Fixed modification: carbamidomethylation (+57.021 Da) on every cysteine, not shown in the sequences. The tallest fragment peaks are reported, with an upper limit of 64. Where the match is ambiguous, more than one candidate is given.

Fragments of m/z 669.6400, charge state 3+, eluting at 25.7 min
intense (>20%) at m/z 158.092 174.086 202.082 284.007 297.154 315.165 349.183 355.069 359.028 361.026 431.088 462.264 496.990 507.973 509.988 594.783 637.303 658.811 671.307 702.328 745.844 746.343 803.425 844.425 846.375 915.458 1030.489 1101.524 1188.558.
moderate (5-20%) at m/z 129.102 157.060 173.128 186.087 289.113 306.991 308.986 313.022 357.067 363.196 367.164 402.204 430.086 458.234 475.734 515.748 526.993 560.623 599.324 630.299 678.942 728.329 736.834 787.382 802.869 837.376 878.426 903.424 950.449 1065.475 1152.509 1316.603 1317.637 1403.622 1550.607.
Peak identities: 349.183 is y3 +SSR, 462.264 is y4 +I, 599.324 is y5 +H, 844.425 is y8 +GST, 915.458 is y9 +A, 458.234 is y9²⁺, 1030.489 is y10 +D, 515.748 is y10²⁺, 1101.524 is y11 +A, 1188.558 is y12 +S, 594.783 is y12²⁺, 630.299 is y13²⁺ +A, 1316.603 is y14 +G, 658.811 is y14²⁺, 702.328 is y15²⁺ +S, 745.844 is y16²⁺ +S, 802.869 is y17²⁺ +N, 846.375 is y18²⁺ +S, 202.082 is b2 +NS, 315.165 is b3 +L, 158.092 is y1-NH3, 736.834 is y16-H2O²⁺, 837.376 is y18-H2O²⁺, 297.154 is b3-H2O, 174.086 is a2, 289.113 is int. SNS, 746.343 is y16²⁺ 13C
Potential peptides: {"NSLSNSSGASADAGSTHISSR at M+1": "strong"}
Molecular formula: C77H128N28O35; Share of listed intensity explained: 51%; Protein match: Homeobox protein Hox-A5 (HOXA5, P20719); Location: 120-140; Taxon: Homo sapiens; Residues whose order the peaks leave open: N1-S2, G14-T16, S19-R21

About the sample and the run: Sample organism: Homo sapiens. The proteins were cleaved with trypsin. Fragmentation = HCD.